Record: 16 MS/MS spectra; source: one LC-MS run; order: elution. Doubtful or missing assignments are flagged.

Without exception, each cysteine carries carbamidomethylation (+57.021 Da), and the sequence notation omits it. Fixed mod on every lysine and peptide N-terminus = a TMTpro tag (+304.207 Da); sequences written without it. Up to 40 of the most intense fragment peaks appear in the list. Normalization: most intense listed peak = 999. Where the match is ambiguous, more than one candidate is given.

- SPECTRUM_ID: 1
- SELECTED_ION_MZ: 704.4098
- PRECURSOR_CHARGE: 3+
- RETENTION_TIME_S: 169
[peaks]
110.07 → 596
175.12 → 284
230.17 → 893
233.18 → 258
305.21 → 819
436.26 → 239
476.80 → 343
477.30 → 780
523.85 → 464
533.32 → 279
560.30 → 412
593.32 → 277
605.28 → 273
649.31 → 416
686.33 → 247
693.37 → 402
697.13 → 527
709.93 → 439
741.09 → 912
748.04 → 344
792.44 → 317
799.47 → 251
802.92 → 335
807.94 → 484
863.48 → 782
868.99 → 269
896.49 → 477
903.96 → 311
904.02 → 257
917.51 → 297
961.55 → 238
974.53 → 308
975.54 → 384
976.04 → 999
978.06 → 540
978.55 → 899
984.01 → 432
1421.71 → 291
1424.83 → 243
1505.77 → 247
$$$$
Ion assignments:
y7++: 709.93
b2 +AT: 477.30
b4 +SE: 693.37
b5 +V: 792.44
b6 +A: 863.48
tag ion: 305.21
Proposed sequence: ATSEVASDYKK
Conf.: very high
Alternatives: none close
Matched intensity: 20% | Taxon: Homo sapiens | Order taken from the database: A1-T2, S3-E4, S7-K11

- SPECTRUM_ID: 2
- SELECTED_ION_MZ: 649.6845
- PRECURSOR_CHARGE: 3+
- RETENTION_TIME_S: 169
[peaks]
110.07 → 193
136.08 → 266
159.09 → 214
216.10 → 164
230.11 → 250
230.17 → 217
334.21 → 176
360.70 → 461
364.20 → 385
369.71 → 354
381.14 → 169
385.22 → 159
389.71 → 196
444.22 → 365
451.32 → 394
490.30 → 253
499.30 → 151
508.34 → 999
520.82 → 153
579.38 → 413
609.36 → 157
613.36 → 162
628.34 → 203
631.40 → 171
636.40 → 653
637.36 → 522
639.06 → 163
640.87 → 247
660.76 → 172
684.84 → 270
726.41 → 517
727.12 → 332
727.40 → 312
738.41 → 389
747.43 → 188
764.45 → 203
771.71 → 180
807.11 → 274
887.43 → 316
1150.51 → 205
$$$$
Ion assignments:
y1 +K: 451.32
y2 +G: 508.34
y3 +A: 579.38
y4 +G: 636.40
y5 +Q: 764.45
b2 +AN: 490.30
b3 +F: 637.36
b4 +T: 738.41
y5-NH3: 747.43
a3: 609.36
Proposed sequence: ANFTSQETQGAGK
Conf.: very high
Alternatives: none close
Matched intensity: 36% | Taxon: Homo sapiens | Order taken from the database: A1-N2, S5-T8

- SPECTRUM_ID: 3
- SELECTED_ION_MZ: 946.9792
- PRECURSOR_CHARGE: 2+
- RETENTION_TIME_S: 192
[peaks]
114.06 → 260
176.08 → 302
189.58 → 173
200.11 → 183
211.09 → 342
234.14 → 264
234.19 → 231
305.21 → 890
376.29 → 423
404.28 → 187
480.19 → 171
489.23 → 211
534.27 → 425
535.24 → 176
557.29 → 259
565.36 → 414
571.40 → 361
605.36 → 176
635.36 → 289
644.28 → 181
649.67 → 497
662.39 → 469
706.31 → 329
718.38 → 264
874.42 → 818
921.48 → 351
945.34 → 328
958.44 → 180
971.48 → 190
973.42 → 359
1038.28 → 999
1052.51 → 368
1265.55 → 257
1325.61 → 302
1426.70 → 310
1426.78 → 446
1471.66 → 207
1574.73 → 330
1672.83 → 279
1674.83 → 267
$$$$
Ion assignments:
y2 +NK: 565.36
b1 +V: 404.28
b3 +NS: 605.36
b4 +G: 662.39
b6 +CV: 921.48
b7 +M: 1052.51
y10-H2O: 1471.66
a1: 376.29
tag ion: 305.21
Proposed sequence: VNSGCVMM(+15.99)ENK
Conf.: high
Alternatives: VNSGCVM(+15.99)MENK (very low)
The peaks do not settle the modification site.
Matched intensity: 26% | Taxon: Homo sapiens | Order taken from the database: N2-S3, C5-V6, M8-E9, N10-K11

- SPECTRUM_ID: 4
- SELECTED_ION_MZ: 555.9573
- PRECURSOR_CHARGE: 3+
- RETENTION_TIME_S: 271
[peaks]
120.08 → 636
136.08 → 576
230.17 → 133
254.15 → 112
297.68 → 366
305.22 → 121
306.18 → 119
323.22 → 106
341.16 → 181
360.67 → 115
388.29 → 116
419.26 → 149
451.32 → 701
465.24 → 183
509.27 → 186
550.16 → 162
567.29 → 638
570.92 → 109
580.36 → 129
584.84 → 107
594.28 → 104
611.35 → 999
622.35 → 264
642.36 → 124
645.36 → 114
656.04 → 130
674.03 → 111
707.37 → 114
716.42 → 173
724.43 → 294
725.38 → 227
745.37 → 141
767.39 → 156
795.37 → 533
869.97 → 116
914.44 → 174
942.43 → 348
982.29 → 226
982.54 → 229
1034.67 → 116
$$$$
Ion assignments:
y1 +K: 451.32
y2 +C: 611.35
y2++: 306.18
y3 +I: 724.43
b1 +C: 465.24
b2 +E: 594.28
b5 +SGG: 795.37
b6 +F: 942.43
a6: 914.44
imm(F): 120.08
tag ion: 305.22
Proposed sequence: CESGGFICK
Conf.: very high
Alternatives: none close
Matched intensity: 44% | Taxon: Homo sapiens | Order taken from the database: S3-G5

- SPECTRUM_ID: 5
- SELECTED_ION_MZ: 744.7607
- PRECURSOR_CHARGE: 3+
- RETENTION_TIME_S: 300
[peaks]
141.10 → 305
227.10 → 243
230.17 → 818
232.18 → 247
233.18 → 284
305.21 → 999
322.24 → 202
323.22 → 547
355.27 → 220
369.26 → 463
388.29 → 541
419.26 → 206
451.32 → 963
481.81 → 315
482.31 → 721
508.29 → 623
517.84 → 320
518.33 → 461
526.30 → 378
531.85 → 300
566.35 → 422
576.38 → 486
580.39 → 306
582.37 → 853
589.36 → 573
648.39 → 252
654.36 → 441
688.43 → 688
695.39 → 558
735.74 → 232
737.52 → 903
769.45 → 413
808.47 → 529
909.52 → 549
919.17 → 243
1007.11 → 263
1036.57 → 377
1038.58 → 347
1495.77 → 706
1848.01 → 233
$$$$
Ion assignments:
y1 +K: 451.32
y2 +D: 566.35
y3 +E: 695.39
y4 +L: 808.47
y5 +T: 909.52
y10: 1495.77
b1 +K: 737.52
b1++: 369.26
b3++ +PE: 482.31
b4++ +V: 531.85
b5++ +T: 582.37
b8++ +CTL: 769.45
tag ion: 305.21
Proposed sequence: KPEVTCTLEDK
Conf.: very high
Alternatives: none close
Matched intensity: 45% | Taxon: Homo sapiens | Order taken from the database: P2-E3

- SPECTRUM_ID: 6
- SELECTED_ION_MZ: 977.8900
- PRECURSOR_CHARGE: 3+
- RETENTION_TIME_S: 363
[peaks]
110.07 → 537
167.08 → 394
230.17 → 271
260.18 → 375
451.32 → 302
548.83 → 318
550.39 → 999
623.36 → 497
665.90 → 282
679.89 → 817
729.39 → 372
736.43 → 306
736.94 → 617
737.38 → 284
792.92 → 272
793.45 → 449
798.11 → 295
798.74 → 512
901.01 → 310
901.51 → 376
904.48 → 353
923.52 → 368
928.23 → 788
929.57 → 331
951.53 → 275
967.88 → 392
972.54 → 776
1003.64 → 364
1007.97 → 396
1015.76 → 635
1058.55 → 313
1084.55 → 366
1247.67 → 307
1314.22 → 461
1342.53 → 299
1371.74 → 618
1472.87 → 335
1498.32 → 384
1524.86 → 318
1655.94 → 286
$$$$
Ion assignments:
y1 +K: 451.32
y2 +V: 550.39
y5 +EHI: 929.57
b5++: 623.36
b6++ +L: 679.89
b7++ +I: 736.43
b8++ +N: 793.45
b10++ +SQ: 901.01
b11++ +T: 951.53
b9-NH3: 1655.94
imm(H): 110.07
b10++ isotope: 901.51
Proposed sequence: TKDEYLINSQTTEHIVK
Conf.: very high
Alternatives: none close
Matched intensity: 32% | Taxon: Homo sapiens | Order taken from the database: T1-Y5, S9-Q10, E13-I15

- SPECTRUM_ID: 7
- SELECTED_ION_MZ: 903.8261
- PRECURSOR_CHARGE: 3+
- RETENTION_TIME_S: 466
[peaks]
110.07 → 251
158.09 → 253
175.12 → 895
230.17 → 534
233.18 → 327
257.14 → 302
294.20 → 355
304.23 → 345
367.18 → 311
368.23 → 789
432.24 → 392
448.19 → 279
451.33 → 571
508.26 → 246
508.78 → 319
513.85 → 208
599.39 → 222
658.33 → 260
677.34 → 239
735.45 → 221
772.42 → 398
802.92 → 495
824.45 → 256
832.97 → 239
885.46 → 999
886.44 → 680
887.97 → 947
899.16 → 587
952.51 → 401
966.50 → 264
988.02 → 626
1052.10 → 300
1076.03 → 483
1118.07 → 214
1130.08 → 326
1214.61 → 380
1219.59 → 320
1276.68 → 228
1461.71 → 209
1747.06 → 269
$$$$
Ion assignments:
y1 +K: 451.33
y3 +HF: 735.45
y3++: 368.23
y16++: 1118.07
b11++: 802.92
b13++ +AV: 887.97
b15++ +EA: 988.02
b17++ +HF: 1130.08
imm(H): 110.07
Proposed sequence: AVDRPMLPQEYAVEAHFK
Conf.: high
Alternatives: none close
Matched intensity: 28% | Taxon: Homo sapiens | Order taken from the database: A1-V2, D3-Y11, A12-V13, E14-A15, H16-F17

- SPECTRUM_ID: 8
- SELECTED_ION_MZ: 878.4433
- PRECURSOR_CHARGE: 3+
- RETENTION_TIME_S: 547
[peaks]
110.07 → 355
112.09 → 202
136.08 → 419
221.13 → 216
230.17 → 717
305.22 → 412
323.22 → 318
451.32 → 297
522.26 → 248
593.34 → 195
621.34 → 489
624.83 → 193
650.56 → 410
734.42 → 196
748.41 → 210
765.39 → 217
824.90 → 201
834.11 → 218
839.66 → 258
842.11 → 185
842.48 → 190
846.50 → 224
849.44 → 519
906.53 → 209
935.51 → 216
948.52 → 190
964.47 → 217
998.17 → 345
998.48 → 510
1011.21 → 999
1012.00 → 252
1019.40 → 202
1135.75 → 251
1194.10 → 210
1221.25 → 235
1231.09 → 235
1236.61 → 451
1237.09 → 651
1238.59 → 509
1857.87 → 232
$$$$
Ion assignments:
y1 +K: 451.32
b2 +GC: 522.26
b3 +V: 621.34
b4 +L: 734.42
b5 +D: 849.44
b6 +V: 948.52
b16++: 1012.00
y5-NH3: 935.51
y15-NH3++: 998.48
a3: 593.34
imm(R-NH3): 112.09
Proposed sequence: GCVLDVCMGGGDRDILCK
Conf.: high
Alternatives: none close
Matched intensity: 26% | Taxon: Homo sapiens | Order taken from the database: G1-C2, C7-L16

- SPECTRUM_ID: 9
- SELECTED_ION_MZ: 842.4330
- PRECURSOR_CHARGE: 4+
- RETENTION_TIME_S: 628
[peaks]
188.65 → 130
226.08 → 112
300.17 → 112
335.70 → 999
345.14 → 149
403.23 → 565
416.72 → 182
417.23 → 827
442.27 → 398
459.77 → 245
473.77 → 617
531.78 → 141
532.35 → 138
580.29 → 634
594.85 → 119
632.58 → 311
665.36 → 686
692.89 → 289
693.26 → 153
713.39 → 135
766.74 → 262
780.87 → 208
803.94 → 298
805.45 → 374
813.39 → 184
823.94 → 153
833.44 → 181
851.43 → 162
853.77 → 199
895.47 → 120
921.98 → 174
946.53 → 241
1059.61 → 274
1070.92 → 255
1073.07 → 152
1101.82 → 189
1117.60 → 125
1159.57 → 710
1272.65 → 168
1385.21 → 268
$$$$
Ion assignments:
y5: 665.36
y7 +AD: 851.43
b1 +H: 442.27
b3++ +LD: 335.70
b4 +Y: 833.44
b4++: 417.23
b5 +L: 946.53
b5++: 473.77
b6 +I: 1059.61
y10-CH4SO: 1159.57
a4: 805.45
int TNE: 345.14
Proposed sequence: HLDYLIQATNETNVNIPQM(+15.99)ADTLFER
Conf.: high
Alternatives: none close
Matched intensity: 48% | Taxon: Homo sapiens | Order taken from the database: L2-D3, Q7-M19, A20-D21, T22-R26

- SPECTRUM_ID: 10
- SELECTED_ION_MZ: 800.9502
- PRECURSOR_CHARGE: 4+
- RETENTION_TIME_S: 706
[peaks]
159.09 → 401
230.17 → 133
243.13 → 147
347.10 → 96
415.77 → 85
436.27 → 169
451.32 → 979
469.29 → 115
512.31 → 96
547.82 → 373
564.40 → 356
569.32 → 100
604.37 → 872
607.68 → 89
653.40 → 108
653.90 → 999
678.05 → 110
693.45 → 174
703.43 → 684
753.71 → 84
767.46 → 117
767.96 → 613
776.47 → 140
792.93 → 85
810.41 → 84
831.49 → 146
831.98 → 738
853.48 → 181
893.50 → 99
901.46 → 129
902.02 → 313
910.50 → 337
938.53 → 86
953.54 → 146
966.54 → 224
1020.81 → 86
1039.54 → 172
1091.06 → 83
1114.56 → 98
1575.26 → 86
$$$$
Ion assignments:
y1 +K: 451.32
y2 +I: 564.40
y3 +E: 693.45
y4 +C: 853.48
y5 +G: 910.50
y6 +E: 1039.54
b4++: 512.31
b5++ +A: 547.82
b6++ +I: 604.37
b7++ +V: 653.90
b8++ +V: 703.43
b9++ +E: 767.96
b10++ +Q: 831.98
b12-H2O++: 966.54
int IE: 243.13
int EGC: 347.10
imm(W): 159.09
Proposed sequence: KGNDAIVVEQWTVIEGCEIK
Conf.: very high
Alternatives: none close
Matched intensity: 73% | Taxon: Homo sapiens | Order taken from the database: K1-D4, W11-I14

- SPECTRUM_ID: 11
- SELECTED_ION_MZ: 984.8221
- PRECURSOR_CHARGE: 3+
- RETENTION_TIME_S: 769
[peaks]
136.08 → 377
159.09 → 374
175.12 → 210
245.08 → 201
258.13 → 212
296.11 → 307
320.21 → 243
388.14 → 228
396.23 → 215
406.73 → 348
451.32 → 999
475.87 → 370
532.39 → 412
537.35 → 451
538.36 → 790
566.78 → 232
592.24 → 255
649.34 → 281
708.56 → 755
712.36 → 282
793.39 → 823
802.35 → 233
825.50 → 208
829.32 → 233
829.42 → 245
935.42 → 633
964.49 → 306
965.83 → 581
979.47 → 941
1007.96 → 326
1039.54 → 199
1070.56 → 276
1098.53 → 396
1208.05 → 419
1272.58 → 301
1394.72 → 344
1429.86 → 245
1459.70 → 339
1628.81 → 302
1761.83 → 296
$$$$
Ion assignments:
y1 +K: 451.32
y2 +S: 538.36
y6: 1070.56
b10++: 793.39
b17++: 1208.05
imm(Y): 136.08
imm(W): 159.09
Proposed sequence: DDRDSPVFWYAPECLMQSK
Conf.: low
Alternatives: none close

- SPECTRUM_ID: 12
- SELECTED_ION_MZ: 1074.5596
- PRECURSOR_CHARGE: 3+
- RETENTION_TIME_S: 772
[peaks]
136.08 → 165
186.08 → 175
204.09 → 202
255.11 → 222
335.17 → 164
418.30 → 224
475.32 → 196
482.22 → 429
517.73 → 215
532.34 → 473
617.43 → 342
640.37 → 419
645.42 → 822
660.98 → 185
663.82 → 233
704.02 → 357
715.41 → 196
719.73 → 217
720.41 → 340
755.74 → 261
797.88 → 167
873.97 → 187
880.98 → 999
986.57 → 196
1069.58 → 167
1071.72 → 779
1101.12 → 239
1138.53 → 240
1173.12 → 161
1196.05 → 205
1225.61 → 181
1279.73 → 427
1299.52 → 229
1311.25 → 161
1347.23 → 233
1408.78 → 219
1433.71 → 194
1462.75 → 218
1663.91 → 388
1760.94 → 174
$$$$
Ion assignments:
y6: 715.41
y9 +LAS: 986.57
y12 +PPV: 1279.73
y12++: 640.37
y13 +E: 1408.78
y16 +PGT: 1663.91
y17 +P: 1760.94
y17++: 880.98
b1 +I: 418.30
b2 +N: 532.34
b3 +L: 645.42
a3: 617.43
int PPGTE: 482.22
Proposed sequence: INLPPSTGCGCPPGTEPPVLASEVQALR
Conf.: high
Alternatives: none close
Matched intensity: 46% | Taxon: Homo sapiens | Order taken from the database: P4-C11, P13-T15, P17-V19, L20-S22, E23-R28

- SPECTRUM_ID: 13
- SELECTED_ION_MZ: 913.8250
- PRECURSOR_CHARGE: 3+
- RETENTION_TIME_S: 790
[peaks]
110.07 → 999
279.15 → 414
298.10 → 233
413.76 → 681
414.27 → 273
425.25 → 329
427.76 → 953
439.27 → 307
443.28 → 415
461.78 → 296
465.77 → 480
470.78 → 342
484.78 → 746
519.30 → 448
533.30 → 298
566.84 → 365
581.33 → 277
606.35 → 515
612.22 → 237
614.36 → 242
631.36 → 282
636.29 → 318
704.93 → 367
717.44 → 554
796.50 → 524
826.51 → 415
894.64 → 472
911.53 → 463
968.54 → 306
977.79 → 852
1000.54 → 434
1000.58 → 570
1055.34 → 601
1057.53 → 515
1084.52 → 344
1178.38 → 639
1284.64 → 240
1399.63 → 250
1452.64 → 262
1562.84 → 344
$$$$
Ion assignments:
y8: 796.50
y9 +D: 911.53
b4: 717.44
b5++ +H: 427.76
b6 +N: 968.54
b6++: 484.78
b7++ +P: 533.30
b17++: 1057.53
b8-NH3++: 581.33
b9-H2O++: 631.36
imm(H): 110.07
Proposed sequence: LELGHNPLTYAGEEDGLALPGLR
Conf.: high
Alternatives: none close
Matched intensity: 34% | Taxon: Homo sapiens | Order taken from the database: L1-G4, L8-E14, G16-L17, A18-R23

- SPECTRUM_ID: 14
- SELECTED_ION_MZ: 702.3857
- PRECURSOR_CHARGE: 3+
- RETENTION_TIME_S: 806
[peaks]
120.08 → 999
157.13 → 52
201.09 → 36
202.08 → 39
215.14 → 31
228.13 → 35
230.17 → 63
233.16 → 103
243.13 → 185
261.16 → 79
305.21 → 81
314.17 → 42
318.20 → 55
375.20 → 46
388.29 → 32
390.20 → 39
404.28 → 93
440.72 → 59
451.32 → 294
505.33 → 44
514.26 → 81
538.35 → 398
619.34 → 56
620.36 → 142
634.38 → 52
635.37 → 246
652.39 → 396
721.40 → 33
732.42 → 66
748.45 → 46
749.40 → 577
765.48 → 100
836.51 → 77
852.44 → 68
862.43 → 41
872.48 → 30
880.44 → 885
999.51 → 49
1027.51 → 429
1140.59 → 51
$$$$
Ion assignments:
y1 +K: 451.32
y2 +S: 538.35
y3 +N: 652.39
y4 +L: 765.48
y5 +A: 836.51
b1 +V: 404.28
b2 +T: 505.33
b3 +D: 620.36
b4 +E: 749.40
b5 +M: 880.44
b6 +F: 1027.51
b7 +L: 1140.59
y3-H2O: 634.38
y3-NH3: 635.37
y4-NH3: 748.45
b5-H2O: 862.43
a4: 721.40
a5: 852.44
a6: 999.51
int EA: 201.09
int NS: 202.08
int LE-CO: 215.14
int LN: 228.13
int FL-CO: 233.16
int LE: 243.13
int FL: 261.16
int LEA: 314.17
int FLE: 390.20
imm(F): 120.08
tag ion: 305.21
Proposed sequence: VTDEMFLEALNSK
Conf.: very high
Alternatives: none close
Matched intensity: 91% | Taxon: Homo sapiens | Order taken from the database: none

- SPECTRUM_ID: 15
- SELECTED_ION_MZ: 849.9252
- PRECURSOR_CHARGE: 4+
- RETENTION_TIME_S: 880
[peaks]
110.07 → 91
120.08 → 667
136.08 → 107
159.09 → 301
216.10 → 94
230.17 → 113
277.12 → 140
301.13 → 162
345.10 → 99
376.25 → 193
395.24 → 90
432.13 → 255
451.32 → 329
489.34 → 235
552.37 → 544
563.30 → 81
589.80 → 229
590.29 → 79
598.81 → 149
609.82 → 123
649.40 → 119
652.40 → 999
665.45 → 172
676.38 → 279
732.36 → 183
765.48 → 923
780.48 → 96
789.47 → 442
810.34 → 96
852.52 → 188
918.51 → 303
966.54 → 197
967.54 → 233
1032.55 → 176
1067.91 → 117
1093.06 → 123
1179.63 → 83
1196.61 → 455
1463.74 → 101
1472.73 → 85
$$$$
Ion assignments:
y1 +K: 451.32
y2 +T: 552.37
y3 +L: 665.45
y4 +D: 780.48
y6 +GE: 966.54
b2 +EE: 563.30
b3 +I: 676.38
b4 +L: 789.47
b5 +E: 918.51
b6 +N: 1032.55
int SQ: 216.10
int NW: 301.13
imm(F): 120.08
imm(Y): 136.08
imm(W): 159.09
y6 isotope: 967.54
Proposed sequence: EEILENWNMFVGSQATNYGEDLTK
Conf.: high
Alternatives: none close
Matched intensity: 44% | Taxon: Homo sapiens | Order taken from the database: E1-E2, W7-Y18, G19-E20

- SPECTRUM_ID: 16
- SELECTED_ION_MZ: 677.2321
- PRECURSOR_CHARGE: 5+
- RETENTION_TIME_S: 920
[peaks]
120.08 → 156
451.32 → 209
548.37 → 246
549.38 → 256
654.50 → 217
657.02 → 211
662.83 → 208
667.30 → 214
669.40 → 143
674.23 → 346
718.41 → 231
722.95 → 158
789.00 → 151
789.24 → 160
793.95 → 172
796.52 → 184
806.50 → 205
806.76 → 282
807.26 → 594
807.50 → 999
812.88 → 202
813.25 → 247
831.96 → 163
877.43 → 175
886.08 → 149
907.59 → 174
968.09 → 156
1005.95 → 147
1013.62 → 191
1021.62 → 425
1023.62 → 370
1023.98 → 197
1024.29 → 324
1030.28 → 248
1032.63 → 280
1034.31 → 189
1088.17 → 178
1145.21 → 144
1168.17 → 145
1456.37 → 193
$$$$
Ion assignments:
y1 +K: 451.32
y8++: 789.00
y14++: 1088.17
y16+++ +KL: 907.59
b12++: 968.09
Proposed sequence: MLIKLLEVLSGERLPKPTK
Conf.: high
Alternatives: none close
Matched intensity: 9% | Taxon: Homo sapiens | Order taken from the database: M1-I3, K4-L5, L6-G11, R13-T18

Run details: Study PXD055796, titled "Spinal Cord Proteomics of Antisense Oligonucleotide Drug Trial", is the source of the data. Organism(s): Homo sapiens. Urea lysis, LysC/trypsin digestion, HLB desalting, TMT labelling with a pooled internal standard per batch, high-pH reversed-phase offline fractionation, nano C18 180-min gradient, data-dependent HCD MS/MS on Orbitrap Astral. Recorded for this sample: run type: fraction series; material: spinal cord tissue; extract: high-pH reversed-phase peptide fraction; fraction: 87. Cleavage enzyme: trypsin. The mass spectrometer used was Orbitrap Astral, with HCD as the fragmentation method.